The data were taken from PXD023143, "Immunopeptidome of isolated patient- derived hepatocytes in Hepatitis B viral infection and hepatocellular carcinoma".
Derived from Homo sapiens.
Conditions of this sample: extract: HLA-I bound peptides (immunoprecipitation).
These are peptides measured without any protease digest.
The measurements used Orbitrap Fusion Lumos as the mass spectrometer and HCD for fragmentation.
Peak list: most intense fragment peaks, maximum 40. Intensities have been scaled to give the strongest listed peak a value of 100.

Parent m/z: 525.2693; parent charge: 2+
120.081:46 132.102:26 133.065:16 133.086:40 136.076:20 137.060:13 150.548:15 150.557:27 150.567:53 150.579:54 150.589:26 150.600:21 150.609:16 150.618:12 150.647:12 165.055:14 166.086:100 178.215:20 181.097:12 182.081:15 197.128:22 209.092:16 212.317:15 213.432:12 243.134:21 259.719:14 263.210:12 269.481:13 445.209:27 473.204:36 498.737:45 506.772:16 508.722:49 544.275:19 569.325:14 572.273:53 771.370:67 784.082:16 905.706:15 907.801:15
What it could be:
1. [-17.0265]-QPTYVQALF [firm, 98%]
PTMs: cyclisation to pyroglutamate on the N-terminus | Chemical formula: C51H72N10O14 | Calculated mass: 1048.5229 Da | Mass error: +1.0 ppm | Explained intensity: 37% | Cleavages seen: 5 of 8 | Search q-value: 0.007 | Protein match: Growth factor receptor-bound protein 2 (GRB2, P62993) | Organism: Homo sapiens
Fragment matches: 166.086 = y1 | 209.092 = b2 | 473.204 = b4 | 572.273 = b5 | 771.370 = b7 | 181.097 = a2 | 445.209 = a4 | 544.275 = a5 | 120.081 = immonium F | 136.076 = immonium Y